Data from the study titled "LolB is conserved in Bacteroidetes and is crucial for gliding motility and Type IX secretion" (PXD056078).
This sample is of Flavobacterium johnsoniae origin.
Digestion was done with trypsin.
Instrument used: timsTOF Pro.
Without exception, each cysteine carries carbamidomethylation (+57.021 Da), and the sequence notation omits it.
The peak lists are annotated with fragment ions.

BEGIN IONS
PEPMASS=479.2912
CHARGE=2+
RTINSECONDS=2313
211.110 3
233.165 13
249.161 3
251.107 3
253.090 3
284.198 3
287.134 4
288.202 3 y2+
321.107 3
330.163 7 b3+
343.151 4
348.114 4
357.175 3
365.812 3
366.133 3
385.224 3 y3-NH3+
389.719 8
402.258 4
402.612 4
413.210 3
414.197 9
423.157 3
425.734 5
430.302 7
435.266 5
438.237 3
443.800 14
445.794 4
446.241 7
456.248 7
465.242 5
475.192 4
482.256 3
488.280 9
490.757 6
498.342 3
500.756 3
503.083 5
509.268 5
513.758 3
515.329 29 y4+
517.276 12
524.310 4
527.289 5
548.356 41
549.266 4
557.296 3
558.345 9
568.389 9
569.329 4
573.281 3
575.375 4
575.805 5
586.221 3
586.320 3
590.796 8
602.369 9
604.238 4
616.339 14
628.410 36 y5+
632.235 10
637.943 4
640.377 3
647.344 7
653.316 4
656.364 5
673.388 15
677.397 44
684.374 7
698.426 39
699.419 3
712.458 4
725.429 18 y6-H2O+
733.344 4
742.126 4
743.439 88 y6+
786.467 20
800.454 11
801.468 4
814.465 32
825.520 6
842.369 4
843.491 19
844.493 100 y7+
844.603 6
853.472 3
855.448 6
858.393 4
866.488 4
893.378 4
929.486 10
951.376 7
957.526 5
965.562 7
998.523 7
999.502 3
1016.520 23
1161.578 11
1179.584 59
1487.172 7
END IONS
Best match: ITDILNLR, 0.98
Mods: none; Formula: C42H76N12O13; Monoisotopic mass: 956.5655 Da; Precursor mass error: +2.5 ppm; Intensity explained: 28%; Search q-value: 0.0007; Protein's organism: Flavobacterium johnsoniae; Neutral mass: 956.568 Da; Order not shown by the fragments: L5-N6, L7-R8